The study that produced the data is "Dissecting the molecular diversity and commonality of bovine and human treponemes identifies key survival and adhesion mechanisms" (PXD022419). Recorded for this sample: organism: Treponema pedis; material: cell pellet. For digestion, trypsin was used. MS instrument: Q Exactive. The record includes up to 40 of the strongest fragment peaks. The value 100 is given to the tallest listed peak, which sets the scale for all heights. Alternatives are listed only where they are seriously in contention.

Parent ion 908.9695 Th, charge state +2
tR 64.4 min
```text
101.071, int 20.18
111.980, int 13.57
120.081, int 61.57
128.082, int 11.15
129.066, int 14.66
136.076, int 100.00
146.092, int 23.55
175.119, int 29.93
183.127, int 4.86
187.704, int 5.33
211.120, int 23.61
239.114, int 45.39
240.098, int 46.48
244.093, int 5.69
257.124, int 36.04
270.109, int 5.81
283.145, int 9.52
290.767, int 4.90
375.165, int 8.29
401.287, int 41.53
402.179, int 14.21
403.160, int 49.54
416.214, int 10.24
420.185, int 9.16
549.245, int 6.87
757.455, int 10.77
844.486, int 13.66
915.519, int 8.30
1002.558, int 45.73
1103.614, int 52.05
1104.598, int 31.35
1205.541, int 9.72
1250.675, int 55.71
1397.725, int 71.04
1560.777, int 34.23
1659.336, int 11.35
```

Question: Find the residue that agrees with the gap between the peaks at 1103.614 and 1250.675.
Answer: A gap of 147.061 fits phenylalanine (F), residue mass 147.068.

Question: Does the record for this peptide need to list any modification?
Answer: No, none to report.

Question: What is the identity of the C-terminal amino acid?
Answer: That is arginine (R).

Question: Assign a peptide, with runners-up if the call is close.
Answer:
- QQYFFTSASLQDIIR, very strong, 99%

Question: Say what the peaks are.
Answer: 101.071 a1; 120.081 immonium F; 136.076 immonium Y; 175.119 y1; 239.114 b2-18; 240.098 b2-17; 244.093 internal QD; 257.124 b2; 401.287 y3; 402.179 b3-18; 403.160 b3-17; 420.185 b3; 549.245 b4-18; 757.455 y6; 844.486 y7; 915.519 y8; 1002.558 y9; 1103.614 y10; 1250.675 y11; 1397.725 y12

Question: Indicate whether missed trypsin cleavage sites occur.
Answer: Zero.

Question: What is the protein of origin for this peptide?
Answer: Alpha-1,4 glucan phosphorylase (glgP, S5ZNQ0, Treponema pedis), residues 281 to 295.